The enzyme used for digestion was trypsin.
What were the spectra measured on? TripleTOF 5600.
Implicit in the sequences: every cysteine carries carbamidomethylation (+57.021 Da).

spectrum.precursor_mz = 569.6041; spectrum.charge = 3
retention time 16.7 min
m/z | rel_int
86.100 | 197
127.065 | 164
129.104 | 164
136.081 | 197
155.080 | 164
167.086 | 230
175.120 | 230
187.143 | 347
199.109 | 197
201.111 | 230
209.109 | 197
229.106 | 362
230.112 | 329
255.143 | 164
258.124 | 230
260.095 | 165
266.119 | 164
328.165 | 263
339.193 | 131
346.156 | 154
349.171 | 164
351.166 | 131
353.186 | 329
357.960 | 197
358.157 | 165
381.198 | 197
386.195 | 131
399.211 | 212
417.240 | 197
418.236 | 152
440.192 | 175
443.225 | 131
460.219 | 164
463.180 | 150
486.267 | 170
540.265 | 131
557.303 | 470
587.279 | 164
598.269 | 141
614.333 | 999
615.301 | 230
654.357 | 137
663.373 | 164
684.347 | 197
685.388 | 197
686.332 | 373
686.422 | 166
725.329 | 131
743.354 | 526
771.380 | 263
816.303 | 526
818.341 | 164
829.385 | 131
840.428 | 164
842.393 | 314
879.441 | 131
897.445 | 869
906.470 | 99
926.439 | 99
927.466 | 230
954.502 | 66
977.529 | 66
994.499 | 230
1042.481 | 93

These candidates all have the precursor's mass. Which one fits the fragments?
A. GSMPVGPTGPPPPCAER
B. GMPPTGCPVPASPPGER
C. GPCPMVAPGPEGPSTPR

(C)
In terms of matched b and y ions, the counts are 1 for A, 1 for B and 8 for C.

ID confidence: 99%
Peak labels: 175.120 is y1+; 557.303 is y5+; 614.333 is y6+; 743.354 is y7+; 840.428 is y8+; 897.445 is y9+; 994.499 is y10+; 155.080 is b2+; 255.143 is y2-NH3+; 443.225 is y4-NH3+; 879.441 is y9-H2O+